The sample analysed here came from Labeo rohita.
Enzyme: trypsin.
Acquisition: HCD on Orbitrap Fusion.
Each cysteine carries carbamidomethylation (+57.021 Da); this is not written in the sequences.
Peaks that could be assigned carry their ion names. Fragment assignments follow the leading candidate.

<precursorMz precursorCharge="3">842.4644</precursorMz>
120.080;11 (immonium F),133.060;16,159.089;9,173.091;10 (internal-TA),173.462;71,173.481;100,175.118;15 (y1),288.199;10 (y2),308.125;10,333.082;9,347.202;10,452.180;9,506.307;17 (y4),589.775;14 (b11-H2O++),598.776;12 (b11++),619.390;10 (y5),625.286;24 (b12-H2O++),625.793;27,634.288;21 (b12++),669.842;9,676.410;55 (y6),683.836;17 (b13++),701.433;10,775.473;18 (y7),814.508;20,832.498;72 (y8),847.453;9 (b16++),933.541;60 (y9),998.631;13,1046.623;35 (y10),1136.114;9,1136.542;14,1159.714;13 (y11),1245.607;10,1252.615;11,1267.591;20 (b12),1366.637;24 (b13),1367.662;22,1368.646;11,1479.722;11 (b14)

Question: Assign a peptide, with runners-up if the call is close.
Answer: EFVEEHPAGVTAVLLTGVGLFALR
Probability correct: 0.99
Other candidates: n/a